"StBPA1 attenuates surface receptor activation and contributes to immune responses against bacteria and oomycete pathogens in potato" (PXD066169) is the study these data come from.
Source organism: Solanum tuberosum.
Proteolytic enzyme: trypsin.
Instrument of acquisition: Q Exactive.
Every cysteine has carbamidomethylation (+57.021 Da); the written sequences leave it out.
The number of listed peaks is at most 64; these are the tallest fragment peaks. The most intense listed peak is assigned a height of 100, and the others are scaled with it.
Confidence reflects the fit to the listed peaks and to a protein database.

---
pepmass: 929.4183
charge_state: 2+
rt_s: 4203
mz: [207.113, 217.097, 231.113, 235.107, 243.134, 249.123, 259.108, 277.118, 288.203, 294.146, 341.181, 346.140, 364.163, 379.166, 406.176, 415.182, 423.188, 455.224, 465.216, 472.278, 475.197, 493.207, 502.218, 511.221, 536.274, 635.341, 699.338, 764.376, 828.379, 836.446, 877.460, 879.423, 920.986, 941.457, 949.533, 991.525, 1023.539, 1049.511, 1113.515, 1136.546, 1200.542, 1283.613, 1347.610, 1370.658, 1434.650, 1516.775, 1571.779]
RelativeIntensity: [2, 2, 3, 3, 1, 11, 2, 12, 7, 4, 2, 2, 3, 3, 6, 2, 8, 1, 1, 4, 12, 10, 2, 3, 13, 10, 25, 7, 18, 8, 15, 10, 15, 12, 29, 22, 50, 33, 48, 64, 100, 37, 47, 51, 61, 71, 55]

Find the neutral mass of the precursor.
1856.822 Da, which is the difference m/z − 1.00728 multiplied by 2.

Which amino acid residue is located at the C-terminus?
Residue: lysine (K).

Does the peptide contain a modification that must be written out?
Yes, the following: oxidation on M14.

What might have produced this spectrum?
  EFFSFSGDIEYLEM[+15.9949]K: 0.99

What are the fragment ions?
  1200.542 y10
  1136.546 y10-CH4SO
  1434.650 y12
  1113.515 y9
  1347.610 y11
  1283.613 y11-CH4SO
  1049.511 y9-CH4SO
  699.338 y5
  828.379 y6
  877.460 y7-CH4SO
  536.274 y4
  941.457 y7
  277.118 b2
  249.123 a2
  635.341 y5-CH4SO
  493.207 b4-H2O
  423.188 y3
  764.376 y6-CH4SO
  406.176 b3-H2O
  294.146 y2
  472.278 y4-CH4SO
  511.221 b4
  235.107 int. FS
  217.097 int. FS-H2O
  207.113 int. FS-CO
  259.108 b2-H2O
  415.182 int. GDIE
  243.134 int. IE

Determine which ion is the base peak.
At m/z 1200.542 the ion is y10, which denotes the last 10 residues (SGDIEYLEMK), charge 1+.

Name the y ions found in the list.
y2, y3, y4, y5, y6, y7, y9, y10, y11 and y12.